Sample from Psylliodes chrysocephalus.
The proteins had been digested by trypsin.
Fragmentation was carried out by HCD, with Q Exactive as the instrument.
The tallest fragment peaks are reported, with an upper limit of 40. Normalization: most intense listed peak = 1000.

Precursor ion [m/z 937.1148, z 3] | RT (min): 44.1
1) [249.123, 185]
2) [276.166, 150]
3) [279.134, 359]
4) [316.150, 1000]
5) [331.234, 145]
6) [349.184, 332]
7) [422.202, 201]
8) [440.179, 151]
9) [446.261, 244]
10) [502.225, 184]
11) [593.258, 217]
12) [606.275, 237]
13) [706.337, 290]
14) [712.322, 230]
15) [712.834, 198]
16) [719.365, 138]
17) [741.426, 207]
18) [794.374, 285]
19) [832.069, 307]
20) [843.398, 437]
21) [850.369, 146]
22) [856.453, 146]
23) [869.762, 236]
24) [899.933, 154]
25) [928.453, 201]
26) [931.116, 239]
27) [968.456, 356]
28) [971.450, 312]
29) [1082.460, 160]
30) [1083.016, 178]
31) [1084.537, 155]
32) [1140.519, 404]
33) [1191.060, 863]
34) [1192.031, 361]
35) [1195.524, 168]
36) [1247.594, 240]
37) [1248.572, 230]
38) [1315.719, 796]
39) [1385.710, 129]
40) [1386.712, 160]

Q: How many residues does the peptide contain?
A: Residue count: 24.

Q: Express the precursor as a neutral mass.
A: Multiplying (m/z − 1.00728) by 3 gives a neutral mass of 2808.323 Da.

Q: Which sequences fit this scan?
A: SDIITDTQHEQSLEQIQHLEDSSR, very high

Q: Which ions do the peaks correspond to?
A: b3 316.150; y3 349.184; y7++ 422.202; y5 593.258; y6 706.337; y21+++ 832.069; y7 843.398; y22+++ 869.762; y15++ 899.933; precursor-H2O+++ 931.116; y16++ 968.456; y8 971.450; y18++ 1083.016; y9 1084.537; b10 1140.519; y20++ 1191.060; y21++ 1247.594